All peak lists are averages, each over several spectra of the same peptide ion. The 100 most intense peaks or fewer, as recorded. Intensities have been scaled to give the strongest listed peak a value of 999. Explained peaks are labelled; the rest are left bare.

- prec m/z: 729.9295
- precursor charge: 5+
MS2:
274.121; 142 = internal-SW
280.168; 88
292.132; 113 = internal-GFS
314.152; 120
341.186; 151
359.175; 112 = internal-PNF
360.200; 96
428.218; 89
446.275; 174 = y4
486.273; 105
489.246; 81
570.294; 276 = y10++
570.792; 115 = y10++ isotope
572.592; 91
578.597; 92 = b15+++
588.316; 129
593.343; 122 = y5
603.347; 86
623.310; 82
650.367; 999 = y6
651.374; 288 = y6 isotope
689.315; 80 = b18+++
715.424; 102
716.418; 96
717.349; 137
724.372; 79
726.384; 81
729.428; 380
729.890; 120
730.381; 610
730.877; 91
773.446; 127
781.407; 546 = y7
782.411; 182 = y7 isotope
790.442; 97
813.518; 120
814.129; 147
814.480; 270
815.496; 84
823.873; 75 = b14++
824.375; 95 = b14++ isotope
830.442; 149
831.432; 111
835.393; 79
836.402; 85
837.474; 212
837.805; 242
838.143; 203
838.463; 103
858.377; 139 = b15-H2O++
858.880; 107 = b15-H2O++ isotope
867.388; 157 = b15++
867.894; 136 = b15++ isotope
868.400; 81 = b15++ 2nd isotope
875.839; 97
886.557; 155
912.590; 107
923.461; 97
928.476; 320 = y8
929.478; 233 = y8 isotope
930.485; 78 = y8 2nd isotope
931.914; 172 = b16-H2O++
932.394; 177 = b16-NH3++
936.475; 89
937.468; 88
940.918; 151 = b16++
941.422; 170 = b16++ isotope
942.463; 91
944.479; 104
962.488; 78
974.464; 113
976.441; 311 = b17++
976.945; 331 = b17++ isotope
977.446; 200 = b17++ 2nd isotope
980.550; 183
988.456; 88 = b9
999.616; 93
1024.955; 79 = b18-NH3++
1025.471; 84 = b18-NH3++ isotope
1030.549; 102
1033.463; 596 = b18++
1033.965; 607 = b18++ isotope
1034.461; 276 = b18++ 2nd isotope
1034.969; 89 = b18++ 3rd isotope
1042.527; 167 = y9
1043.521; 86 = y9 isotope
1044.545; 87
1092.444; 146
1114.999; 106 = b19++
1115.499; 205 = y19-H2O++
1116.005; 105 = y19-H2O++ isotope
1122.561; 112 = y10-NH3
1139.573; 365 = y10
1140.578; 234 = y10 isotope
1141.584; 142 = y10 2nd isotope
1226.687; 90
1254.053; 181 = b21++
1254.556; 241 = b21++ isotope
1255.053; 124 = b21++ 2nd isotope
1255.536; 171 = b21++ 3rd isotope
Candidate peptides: {"GHANHGWLDSWHTFSFANYYDPNFMGFSALR": "99%"}
Molecular formula: C170H221N45O45S
Calculated mass: 3644.6109 Da
From protein: Quercetin 2,3-dioxygenase (yhhW, P46852)
Protein positions: 11-41
Protein's organism: Escherichia coli
Stretches of unproven order: G1-D9, S10-F14, Y20-D21, S28-R31

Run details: Source organism: Escherichia coli. Ion dissociation was performed by HCD.